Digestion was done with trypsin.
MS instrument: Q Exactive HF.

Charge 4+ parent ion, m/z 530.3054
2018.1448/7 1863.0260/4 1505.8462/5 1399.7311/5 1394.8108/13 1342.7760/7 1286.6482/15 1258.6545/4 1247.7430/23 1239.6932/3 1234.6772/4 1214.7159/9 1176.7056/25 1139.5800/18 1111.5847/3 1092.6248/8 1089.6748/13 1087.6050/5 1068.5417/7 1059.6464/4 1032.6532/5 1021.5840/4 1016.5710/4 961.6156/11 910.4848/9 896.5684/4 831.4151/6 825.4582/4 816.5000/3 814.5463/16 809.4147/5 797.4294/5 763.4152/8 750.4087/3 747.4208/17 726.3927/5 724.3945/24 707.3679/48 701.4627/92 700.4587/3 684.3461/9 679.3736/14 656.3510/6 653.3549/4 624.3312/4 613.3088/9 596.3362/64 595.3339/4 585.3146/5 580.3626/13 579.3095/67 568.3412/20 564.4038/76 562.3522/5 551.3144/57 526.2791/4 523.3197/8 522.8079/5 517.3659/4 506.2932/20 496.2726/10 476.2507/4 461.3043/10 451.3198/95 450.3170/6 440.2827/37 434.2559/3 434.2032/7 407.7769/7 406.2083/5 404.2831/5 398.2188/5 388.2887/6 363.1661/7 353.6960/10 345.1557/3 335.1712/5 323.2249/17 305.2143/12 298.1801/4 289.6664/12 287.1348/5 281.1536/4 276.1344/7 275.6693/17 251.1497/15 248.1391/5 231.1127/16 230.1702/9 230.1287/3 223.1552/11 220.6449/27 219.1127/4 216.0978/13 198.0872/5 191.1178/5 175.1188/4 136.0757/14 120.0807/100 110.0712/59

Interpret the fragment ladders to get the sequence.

Precursor neutral mass is 2117.192 Da (m/z 530.3054, charge state 4+).

y ladder from the C-terminus, baseline water + proton = 19.018:
y1 451.3198: +432.3020 = K(+304.21)
y2 564.4038: +113.0840 = L/I
y3 701.4627: +137.0589 = H
y4 814.5463: +113.0836 = L/I
y5 961.6156: +147.0693 = F
y6 1032.6532: +71.0376 = A
y7 1089.6748: +57.0216 = G
y8 1176.7056: +87.0308 = S
y9 1247.7430: +71.0374 = A
y10 1394.8108: +147.0678 = F
Remaining mass between the last y ion and MH+: 723.39 = an open gap

b ladder as read from the N-terminus, with a proton (1.007) as the base:
b2 596.3362: +595.3289 = possibly Q + Y, after taking off the terminal +304.21 (order not shown)
b3 724.3945: +128.0583 = Q

Sequence with mass gaps: [595.3289 Da]QFASGAFLHLK(+304.21). Any L could be I.

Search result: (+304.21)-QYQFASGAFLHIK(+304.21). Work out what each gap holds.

(+304.21)-QY accounts for the 595.3289 gap (calc. 595.329).
The whole peptide comes to 2117.192 Da, against 2117.192 measured.

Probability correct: 99%
Labelled peaks: 110.0712 (imm. H) | 120.0807 (imm. F) | 136.0757 (imm. Y) | 191.1178 (internal FA-CO) | 198.0872 (internal ASG-H2O) | 216.0978 (internal ASG) | 219.1127 (internal FA) | 223.1552 (internal LH-CO) | 248.1391 (internal QF-CO) | 251.1497 (internal LH) | 276.1344 (internal QF) | 287.1348 (internal ASGA) | 305.2143 (cleaved tag) | 363.1661 (internal FASG) | 398.2188 (internal FLH) | 407.7769 (y4²⁺) | 434.2032 (internal QFAS) | 451.3198 (y1) | 564.4038 (y2) | 568.3412 (a2) | 579.3095 (b2-NH3) | 596.3362 (b2) | 701.4627 (y3) | 707.3679 (b3-NH3) | 724.3945 (b3) | 814.5463 (y4) | 961.6156 (y5) | 1032.6532 (y6) | 1068.5417 (b7-H2O) | 1089.6748 (y7) | 1139.5800 (b8-H2O) | 1176.7056 (y8) | 1247.7430 (y9) | 1286.6482 (b9-H2O) | 1394.8108 (y10) | 1399.7311 (b10-H2O) | 1505.8462 (y11-NH3)